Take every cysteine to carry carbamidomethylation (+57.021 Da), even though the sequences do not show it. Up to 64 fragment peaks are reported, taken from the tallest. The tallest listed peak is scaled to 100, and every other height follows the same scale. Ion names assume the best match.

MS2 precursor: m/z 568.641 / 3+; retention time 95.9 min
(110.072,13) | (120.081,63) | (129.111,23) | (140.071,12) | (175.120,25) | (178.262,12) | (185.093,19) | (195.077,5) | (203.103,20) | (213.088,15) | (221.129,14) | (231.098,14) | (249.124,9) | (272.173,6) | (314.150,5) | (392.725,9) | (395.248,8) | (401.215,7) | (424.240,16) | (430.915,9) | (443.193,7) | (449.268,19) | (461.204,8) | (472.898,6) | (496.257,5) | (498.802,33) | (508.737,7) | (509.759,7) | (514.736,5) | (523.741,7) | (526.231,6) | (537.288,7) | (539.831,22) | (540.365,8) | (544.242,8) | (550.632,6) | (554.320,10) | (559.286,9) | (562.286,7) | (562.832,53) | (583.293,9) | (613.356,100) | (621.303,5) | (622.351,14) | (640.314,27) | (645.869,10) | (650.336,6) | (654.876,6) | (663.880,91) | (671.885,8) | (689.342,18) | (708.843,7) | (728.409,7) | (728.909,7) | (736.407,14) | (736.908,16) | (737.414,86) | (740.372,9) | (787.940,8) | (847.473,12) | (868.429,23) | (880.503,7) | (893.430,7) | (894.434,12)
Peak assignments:
ion	m/z
imm F	120.081
y1	175.120
a2	203.103
b2-18	213.088
TF-28 internal	221.129
b2	231.098
TF internal	249.124
y6(2+)	392.725
y3	401.215
y7(2+)	449.268
b4-18	461.204
y8(2+)	498.802
y9-17(2+)	554.320
y9(2+)	562.832
y10(2+)	613.356
y11-18(2+)	654.876
y11(2+)	663.880
y12-18(2+)	728.409
y12-18(2+) iso1	728.909
y12(2+)	737.414
y13(2+)	787.940
y7-17	880.503
Interpretation: ETFTTQVLLNRPER
Match probability: 99%
Chemical formula: C74H122N22O24
Share of listed intensity explained: 58%
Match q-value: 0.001
From protein: Hypothetical conserved protein (RHE_CH01943, Q2K8V7)
Species: Rhizobium etli

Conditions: The specimen is from Rhizobium etli CFN 42. Experimental condition: strain: CFN42; material: free-living cells; setting: free-living culture; time: 6 h growth; medium: minimal medium with ammonium chloride and succinate. Digestion protease: trypsin. The mass spectrometer used was LTQ, with HCD as the fragmentation method.